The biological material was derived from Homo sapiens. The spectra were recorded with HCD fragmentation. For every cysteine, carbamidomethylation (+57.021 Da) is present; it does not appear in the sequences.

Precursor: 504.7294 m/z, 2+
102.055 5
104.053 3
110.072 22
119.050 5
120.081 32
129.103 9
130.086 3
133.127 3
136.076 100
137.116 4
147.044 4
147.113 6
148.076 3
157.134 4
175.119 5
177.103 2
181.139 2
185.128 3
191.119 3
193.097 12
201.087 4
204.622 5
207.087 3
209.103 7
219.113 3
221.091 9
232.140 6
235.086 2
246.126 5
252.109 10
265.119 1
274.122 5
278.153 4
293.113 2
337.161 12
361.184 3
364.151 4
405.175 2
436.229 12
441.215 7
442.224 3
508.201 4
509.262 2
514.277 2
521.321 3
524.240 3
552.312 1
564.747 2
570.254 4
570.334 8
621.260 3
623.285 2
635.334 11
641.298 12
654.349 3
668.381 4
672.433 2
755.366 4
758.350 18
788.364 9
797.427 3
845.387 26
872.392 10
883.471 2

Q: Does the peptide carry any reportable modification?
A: No.

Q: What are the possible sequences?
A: YGFAEYMK
Chance of being right: 0.99

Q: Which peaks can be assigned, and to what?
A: {"102.055": "imm E", "104.053": "imm M", "120.081": "imm F", "129.103": "y1-H2O", "130.086": "y1-NH3", "136.076": "imm Y", "147.113": "y1", "191.119": "int. FA-CO", "193.097": "a2", "201.087": "int. AE", "219.113": "int. FA", "221.091": "b2", "265.119": "int. EY-CO", "278.153": "y2", "293.113": "int. EY", "364.151": "int. AEY", "405.175": "int. GFAE", "441.215": "y3", "570.254": "y4", "623.285": "y5-H2O", "641.298": "y5", "788.364": "y6", "845.387": "y7"}